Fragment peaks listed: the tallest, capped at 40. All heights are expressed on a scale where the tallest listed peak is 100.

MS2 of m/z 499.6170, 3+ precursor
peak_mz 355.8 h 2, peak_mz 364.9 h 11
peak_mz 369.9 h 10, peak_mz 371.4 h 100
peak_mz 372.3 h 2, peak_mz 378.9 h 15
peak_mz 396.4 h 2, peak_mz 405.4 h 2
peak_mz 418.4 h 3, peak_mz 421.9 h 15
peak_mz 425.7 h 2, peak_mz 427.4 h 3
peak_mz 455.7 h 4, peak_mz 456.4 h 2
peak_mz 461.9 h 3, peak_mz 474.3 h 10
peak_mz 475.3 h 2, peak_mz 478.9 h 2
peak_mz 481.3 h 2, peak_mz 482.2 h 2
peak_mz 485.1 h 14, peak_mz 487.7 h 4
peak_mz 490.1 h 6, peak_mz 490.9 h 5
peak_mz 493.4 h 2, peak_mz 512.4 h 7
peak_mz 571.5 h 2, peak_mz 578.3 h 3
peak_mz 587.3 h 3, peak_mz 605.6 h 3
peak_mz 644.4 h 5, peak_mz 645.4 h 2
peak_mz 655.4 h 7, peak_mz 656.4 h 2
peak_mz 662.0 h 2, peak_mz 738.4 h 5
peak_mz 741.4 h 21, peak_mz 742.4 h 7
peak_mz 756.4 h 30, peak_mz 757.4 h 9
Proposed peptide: FGHTLVTPGLWLR
P(correct): 99%
PTMs: none; Chemical formula: C72H109N19O16; Monoisotopic mass: 1495.8300 Da; Mass error: -0.5 ppm; Matched intensity: 77%; Backbone bonds with an ion: 6 of 12; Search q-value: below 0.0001; Neutral mass: 1495.829 Da
Fragment matches:
peak_mz 355.8 h 2 ann ?, peak_mz 364.9 h 11 ann ?
peak_mz 369.9 h 10 ann b7-H2O^2, peak_mz 371.4 h 100 ann y6^2
peak_mz 372.3 h 2 ann ?, peak_mz 378.9 h 15 ann b7^2
peak_mz 396.4 h 2 ann ?, peak_mz 405.4 h 2 ann ?
peak_mz 418.4 h 3 ann ?, peak_mz 421.9 h 15 ann y7^2
peak_mz 425.7 h 2 ann ?, peak_mz 427.4 h 3 ann b8^2
peak_mz 455.7 h 4 ann ?, peak_mz 456.4 h 2 ann ?
peak_mz 461.9 h 3 ann ?, peak_mz 474.3 h 10 ann y3
peak_mz 475.3 h 2 ann y3 13C, peak_mz 478.9 h 2 ann ?
peak_mz 481.3 h 2 ann ?, peak_mz 482.2 h 2 ann ?
peak_mz 485.1 h 14 ann ?, peak_mz 487.7 h 4 ann ?
peak_mz 490.1 h 6 ann ?, peak_mz 490.9 h 5 ann ?
peak_mz 493.4 h 2 ann ?, peak_mz 512.4 h 7 ann b10^2
peak_mz 571.5 h 2 ann ?, peak_mz 578.3 h 3 ann y10^2
peak_mz 587.3 h 3 ann y4, peak_mz 605.6 h 3 ann ?
peak_mz 644.4 h 5 ann y5, peak_mz 645.4 h 2 ann y5 13C
peak_mz 655.4 h 7 ann b6, peak_mz 656.4 h 2 ann b6 13C
peak_mz 662.0 h 2 ann ?, peak_mz 738.4 h 5 ann b7-H2O
peak_mz 741.4 h 21 ann y6, peak_mz 742.4 h 7 ann y6 13C
peak_mz 756.4 h 30 ann b7, peak_mz 757.4 h 9 ann b7 13C

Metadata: The sample was obtained from Magallana gigas. The study asks how hypoxia-reoxygenation stress changes mitochondrial function and the mitochondrial proteome and phosphoproteome of the hypoxia-tolerant Pacific oyster. Gill mitochondria from oysters exposed to normoxia (control), 24 h hypoxia, or hypoxia followed by 1 h reoxygenation were analysed. Total mitochondrial proteome (n=3 per condition) and phosphoprotein-enriched fractions (n=5 per condition) were measured. Conditions of this sample: material: gill mitochondria; extract: phosphoprotein-enriched mitochondrial proteins. Peptides were generated by digestion with trypsin. Expect fragment mass errors of up to 0.5 m/z.